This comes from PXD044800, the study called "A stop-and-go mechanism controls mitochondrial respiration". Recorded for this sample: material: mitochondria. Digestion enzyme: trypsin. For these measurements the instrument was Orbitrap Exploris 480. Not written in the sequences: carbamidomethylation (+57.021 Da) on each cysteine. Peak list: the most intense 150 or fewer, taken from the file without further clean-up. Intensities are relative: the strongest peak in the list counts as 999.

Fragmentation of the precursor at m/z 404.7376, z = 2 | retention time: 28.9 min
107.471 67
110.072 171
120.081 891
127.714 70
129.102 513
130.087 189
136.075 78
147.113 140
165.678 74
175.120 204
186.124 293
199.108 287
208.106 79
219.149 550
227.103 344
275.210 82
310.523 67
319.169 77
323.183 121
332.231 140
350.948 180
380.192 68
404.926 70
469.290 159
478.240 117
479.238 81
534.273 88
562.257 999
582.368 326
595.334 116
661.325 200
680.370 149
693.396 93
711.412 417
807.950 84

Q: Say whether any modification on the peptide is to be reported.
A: No.

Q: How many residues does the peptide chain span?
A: Its length is 7 residues.

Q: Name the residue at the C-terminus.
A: Lysine (K)

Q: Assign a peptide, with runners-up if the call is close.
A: PELHGKK (very high)

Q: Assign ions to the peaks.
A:
147.113: y1
275.210: y2
332.231: y3
469.290: y4
582.368: y5
711.412: y6
227.103: b2
534.273: b5
129.102: y1-H2O
130.087: y1-NH3
693.396: y6-H2O
199.108: a2
323.183: internal-HGK
380.192: internal-ELH
110.072: imm. H

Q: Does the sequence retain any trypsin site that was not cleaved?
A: 1, on the C-terminal side of K6.

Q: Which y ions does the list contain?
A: y1, y2, y3, y4, y5 and y6.